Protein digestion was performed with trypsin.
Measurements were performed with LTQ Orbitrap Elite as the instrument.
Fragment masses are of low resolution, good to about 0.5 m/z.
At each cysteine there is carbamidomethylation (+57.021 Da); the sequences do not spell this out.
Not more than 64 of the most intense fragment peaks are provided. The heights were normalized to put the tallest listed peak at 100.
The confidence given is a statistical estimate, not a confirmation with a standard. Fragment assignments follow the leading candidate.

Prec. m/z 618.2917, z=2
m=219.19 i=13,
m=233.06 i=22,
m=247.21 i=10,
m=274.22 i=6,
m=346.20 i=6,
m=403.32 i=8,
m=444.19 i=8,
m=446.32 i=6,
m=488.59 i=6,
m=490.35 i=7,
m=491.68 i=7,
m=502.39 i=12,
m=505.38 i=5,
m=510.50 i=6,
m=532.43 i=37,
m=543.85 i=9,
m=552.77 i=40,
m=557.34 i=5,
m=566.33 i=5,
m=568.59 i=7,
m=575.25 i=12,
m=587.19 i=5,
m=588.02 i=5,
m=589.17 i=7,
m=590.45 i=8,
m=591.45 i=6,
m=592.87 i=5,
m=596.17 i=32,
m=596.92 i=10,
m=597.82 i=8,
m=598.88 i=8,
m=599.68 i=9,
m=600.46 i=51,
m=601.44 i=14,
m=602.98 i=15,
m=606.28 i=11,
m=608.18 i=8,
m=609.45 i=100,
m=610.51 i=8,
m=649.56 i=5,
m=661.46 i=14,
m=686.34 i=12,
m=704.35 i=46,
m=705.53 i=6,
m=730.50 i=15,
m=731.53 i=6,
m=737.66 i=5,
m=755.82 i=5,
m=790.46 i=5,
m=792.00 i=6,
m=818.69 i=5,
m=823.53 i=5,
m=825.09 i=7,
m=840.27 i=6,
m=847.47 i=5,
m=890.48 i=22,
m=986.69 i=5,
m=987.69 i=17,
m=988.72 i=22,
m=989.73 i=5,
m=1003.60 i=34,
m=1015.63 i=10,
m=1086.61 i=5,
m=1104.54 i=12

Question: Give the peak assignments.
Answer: {"346.20": "y3", "446.32": "b4", "532.43": "y4", "557.34": "b5-H2O", "575.25": "b5", "609.45": "parent-H2O++", "661.46": "y5", "686.34": "b6-H2O", "704.35": "b6", "705.53": "b6 M+1", "790.46": "y6", "890.48": "b7", "1003.60": "b8", "1015.63": "y8-H2O", "1086.61": "b9-H2O", "1104.54": "b9"}

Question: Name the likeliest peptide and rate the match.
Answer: TTNEEEWLTL
P(correct): 99%
Close rivals: none in contention

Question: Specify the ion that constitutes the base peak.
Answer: m/z 609.45 is identified as parent-H2O++, representing the whole peptide after loss of water.

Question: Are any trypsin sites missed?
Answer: Zero missed sites.